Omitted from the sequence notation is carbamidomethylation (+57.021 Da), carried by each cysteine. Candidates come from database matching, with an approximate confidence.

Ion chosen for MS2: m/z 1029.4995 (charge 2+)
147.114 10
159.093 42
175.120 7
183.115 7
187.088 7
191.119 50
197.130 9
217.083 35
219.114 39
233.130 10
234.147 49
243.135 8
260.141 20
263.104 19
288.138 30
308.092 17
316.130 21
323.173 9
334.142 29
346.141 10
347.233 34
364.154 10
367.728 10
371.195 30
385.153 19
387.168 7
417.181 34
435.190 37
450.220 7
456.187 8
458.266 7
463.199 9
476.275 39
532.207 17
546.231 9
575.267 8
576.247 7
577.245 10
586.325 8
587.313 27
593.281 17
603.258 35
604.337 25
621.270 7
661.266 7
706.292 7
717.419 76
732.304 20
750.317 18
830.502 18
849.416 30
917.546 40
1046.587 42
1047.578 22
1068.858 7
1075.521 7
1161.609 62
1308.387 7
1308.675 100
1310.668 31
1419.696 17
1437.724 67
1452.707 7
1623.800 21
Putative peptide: AFDTWEFDESILQELSK [0.99]
Mods: none | Molecular formula: C94H136N20O32 | Calculated monoisotopic mass: 2056.9630 Da | Error: +10.4 ppm | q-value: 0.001 | Measured neutral mass: 2056.984 Da | Residues the ladder does not order: A1-F2
Peak labels: 147.114 -> y1, 234.147 -> y2, 347.233 -> y3, 476.275 -> y4, 604.337 -> y5, 717.419 -> y6, 830.502 -> y7, 917.546 -> y8, 1046.587 -> y9, 1161.609 -> y10, 1308.675 -> y11, 1437.724 -> y12, 1623.800 -> y13, 219.114 -> b2, 334.142 -> b3, 435.190 -> b4, 621.270 -> b5, 750.317 -> b6, 458.266 -> y4-H2O, 586.325 -> y5-H2O, 587.313 -> y5-NH3, 1419.696 -> y12-H2O, 316.130 -> b3-H2O, 417.181 -> b4-H2O, 603.258 -> b5-H2O, 732.304 -> b6-H2O, 191.119 -> a2, 593.281 -> a5, 217.083 -> int(DT), 243.135 -> int(EL), 260.141 -> int(TW-CO), 263.104 -> int(FD), 288.138 -> int(TW), 346.141 -> int(FDT-H2O), 364.154 -> int(FDT), 371.195 -> int(LQE), 463.199 -> int(WEF), 532.207 -> int(DTWE), 159.093 -> imm W

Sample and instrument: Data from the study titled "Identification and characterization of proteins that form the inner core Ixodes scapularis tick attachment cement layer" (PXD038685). The study's record names Ixodes scapularis and Oryctolagus cuniculus. Proteins were proteolysed with trypsin. MS used: Q Exactive HF.